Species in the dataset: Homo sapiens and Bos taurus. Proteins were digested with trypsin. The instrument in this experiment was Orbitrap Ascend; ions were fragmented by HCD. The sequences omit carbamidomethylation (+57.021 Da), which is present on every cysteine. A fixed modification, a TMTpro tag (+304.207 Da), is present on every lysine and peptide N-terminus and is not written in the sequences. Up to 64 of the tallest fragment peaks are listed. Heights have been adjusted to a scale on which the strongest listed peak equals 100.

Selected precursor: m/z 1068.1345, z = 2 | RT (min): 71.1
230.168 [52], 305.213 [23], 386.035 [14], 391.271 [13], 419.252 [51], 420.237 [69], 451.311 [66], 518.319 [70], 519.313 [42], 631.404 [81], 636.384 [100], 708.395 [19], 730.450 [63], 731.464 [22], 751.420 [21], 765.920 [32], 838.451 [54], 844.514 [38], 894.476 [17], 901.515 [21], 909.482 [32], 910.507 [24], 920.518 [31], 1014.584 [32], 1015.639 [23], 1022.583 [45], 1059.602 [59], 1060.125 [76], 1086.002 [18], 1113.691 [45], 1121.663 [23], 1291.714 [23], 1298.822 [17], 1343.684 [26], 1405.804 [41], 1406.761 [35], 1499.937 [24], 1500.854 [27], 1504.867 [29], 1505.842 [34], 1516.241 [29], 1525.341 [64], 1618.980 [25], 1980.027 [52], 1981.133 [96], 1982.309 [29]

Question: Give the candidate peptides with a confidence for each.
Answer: NVIVNGLVLASDGQK
Probability: 0.99

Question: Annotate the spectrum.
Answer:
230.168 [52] [n/a], 305.213 [23] [cleaved tag], 386.035 [14] [n/a], 391.271 [13] [n/a], 419.252 [51] [b1], 420.237 [69] [n/a], 451.311 [66] [y1], 518.319 [70] [b2], 519.313 [42] [n/a], 631.404 [81] [b3], 636.384 [100] [y3], 708.395 [19] [n/a], 730.450 [63] [n/a], 731.464 [22] [n/a], 751.420 [21] [y4], 765.920 [32] [n/a], 838.451 [54] [y5], 844.514 [38] [b5], 894.476 [17] [n/a], 901.515 [21] [n/a], 909.482 [32] [y6], 910.507 [24] [n/a], 920.518 [31] [n/a], 1014.584 [32] [n/a], 1015.639 [23] [n/a], 1022.583 [45] [y7], 1059.602 [59] [precursor-NH3^2], 1060.125 [76] [n/a], 1086.002 [18] [n/a], 1113.691 [45] [b8], 1121.663 [23] [y8], 1291.714 [23] [n/a], 1298.822 [17] [n/a], 1343.684 [26] [n/a], 1405.804 [41] [y11], 1406.761 [35] [n/a], 1499.937 [24] [n/a], 1500.854 [27] [n/a], 1504.867 [29] [y12], 1505.842 [34] [n/a], 1516.241 [29] [n/a], 1525.341 [64] [n/a], 1618.980 [25] [n/a], 1980.027 [52] [n/a], 1981.133 [96] [n/a], 1982.309 [29] [n/a]

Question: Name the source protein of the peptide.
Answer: Isoleucine--tRNA ligase, cytoplasmic (IARS1, P41252, Homo sapiens), residues 586 to 600 (shared; other genes: 1).

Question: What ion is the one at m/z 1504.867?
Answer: Assignment for m/z 1504.867: y12, i.e. the last 12 residues (VNGLVLASDGQK), charge 1+.

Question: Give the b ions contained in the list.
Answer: b1, b2, b3, b5 and b8.

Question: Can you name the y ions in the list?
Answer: y1, y3, y4, y5, y6, y7, y8, y11 and y12.